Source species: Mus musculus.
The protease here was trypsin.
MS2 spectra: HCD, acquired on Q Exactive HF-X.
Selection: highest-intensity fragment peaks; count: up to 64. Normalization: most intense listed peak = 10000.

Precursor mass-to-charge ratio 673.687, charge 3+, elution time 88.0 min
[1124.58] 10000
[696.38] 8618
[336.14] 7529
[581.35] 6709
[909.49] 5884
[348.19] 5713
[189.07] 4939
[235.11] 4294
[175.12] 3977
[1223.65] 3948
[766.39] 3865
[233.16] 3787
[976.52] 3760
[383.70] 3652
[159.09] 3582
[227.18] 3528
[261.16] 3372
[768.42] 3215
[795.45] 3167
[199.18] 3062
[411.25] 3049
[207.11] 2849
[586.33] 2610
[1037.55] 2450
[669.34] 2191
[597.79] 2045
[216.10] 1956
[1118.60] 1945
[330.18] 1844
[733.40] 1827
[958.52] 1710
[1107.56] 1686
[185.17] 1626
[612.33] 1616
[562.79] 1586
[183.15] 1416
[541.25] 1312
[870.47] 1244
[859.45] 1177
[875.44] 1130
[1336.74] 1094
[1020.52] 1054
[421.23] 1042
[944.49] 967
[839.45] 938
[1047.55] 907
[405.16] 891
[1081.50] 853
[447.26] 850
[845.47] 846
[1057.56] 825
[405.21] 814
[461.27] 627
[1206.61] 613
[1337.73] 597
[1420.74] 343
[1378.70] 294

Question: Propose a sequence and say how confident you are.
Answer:
  MGFLSFLVSQNVDGLHVR (99%)

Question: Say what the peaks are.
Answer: y1 175.12 | y3 411.25 | y5 581.35 | y6 696.38 | y7 795.45 | y8 909.49 | y9 1037.55 | y10 1124.58 | y10 2+ 562.79 | y11 1223.65 | y11 2+ 612.33 | y12 1336.74 | b2 189.07 | b3 336.14 | y9-NH3 1020.52 | y10-NH3 1107.56 | y13-H2O 2+ 733.40 | b11-H2O 1206.61 | internal-SF-CO 207.11 | internal-SQ 216.10 | internal-FL-CO 233.16 | internal-SF 235.11 | internal-FL 261.16 | internal-FLS-H2O 330.18 | internal-FLS 348.19 | internal-GFLS 405.21 | internal-SFLV 447.26 | internal-LSFL 461.27

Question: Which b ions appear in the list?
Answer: b2 and b3.

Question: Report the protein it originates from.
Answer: NAD-dependent protein deacylase sirtuin-6 (Sirt6, P59941), residues 104 to 121.